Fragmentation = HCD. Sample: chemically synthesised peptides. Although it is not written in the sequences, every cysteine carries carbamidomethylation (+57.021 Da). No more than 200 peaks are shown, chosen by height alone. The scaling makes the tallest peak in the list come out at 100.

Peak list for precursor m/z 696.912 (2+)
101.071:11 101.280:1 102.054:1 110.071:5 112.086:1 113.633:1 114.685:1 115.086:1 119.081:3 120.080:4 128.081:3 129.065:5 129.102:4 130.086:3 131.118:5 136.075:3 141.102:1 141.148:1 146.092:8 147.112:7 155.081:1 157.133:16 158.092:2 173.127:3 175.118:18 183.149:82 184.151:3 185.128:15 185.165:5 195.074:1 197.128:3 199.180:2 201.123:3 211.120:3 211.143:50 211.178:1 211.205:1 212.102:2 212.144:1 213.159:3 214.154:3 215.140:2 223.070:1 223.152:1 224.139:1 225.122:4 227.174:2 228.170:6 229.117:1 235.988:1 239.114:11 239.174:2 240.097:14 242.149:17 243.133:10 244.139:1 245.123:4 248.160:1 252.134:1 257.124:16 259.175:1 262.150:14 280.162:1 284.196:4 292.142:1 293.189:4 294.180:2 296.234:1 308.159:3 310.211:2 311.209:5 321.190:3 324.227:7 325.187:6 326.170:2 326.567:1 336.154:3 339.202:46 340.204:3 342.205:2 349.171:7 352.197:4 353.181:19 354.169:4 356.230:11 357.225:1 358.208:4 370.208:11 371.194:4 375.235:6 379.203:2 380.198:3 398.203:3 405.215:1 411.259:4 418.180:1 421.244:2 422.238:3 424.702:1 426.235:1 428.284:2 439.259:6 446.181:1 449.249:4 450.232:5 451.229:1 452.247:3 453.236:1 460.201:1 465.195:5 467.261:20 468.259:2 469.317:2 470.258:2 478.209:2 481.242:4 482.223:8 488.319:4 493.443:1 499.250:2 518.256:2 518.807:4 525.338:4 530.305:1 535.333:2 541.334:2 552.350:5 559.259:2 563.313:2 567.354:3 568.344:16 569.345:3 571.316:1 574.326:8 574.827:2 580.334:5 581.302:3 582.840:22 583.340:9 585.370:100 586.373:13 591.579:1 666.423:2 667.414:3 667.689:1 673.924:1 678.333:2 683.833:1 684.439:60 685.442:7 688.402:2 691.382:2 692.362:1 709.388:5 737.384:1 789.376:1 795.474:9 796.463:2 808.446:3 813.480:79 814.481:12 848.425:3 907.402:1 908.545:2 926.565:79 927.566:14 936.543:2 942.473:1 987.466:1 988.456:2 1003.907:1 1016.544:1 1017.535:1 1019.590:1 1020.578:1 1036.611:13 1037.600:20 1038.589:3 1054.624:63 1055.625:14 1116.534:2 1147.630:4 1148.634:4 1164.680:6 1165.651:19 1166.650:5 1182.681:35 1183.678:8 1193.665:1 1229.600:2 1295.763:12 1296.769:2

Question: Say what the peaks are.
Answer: y1 +R (175.118), y2 +S (262.150), y3 +I (375.235), y4 +L (488.319), y5 +P (585.370), y6 +V (684.439), y7 +E (813.480), y8 +L (926.565), y9 +Q (1054.624), y10 +Q (1182.681), y11 +L (1295.763), b2 +PL (211.143), b3 +Q (339.202), b4 +Q (467.261), b6 +LE (709.388), y1-NH3 (158.092), y2-H2O (244.139), y2-NH3 (245.123), y3-H2O (357.225), y3-NH3 (358.208), y5-H2O (567.354), y5-NH3 (568.344), y6-H2O (666.423), y6-NH3 (667.414), y7-H2O (795.474), y9-H2O (1036.611), y9-NH3 (1037.600), y9-H2O++ (518.807), y10-H2O (1164.680), y10-NH3 (1165.651), y10-H2O++ (582.840), b3-H2O (321.190), b4-H2O (449.249), b4-NH3 (450.232), b5-NH3 (563.313), b6-H2O (691.382), b6-NH3 (692.362), a2 (183.149), a3 (311.209), precursor-NH3++ (688.402), int IS-CO (173.127), int VP (197.128), int LI-CO (199.180), int IS (201.123), int LQ-CO (214.154), int LE-CO (215.140), int LE-H2O (225.122), int LI (227.174), int EV (229.117), int LQ (242.149), int LE (243.133), int QQ (257.124), int EVP-H2O (308.159), int VPL (310.211), int PLI (324.227), int EVP (326.170), int QLE-H2O (353.181), int LQQ (370.208), int QLE (371.194), int PLIS (411.259), int QLEV (470.258), int QQLE (499.250), imm. Q (101.071), imm. E (102.054), imm. R-NH3 (112.086), a2 isotope (184.151), b3 isotope (340.204), y5-NH3 isotope (569.345), y10-H2O++ isotope (583.340), y5 isotope (586.373), y6 isotope (685.442), y7 isotope (814.481), y8 isotope (927.566), y9 isotope (1055.625), y10-NH3 isotope (1166.650), y10 isotope (1183.678), y11 isotope (1296.769)

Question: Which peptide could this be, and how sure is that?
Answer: PLQQLEVPLISR
Estimated confidence: 99%

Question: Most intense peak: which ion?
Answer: The m/z 585.370 peak is y5, meaning the last 5 residues (PLISR), charge 1+.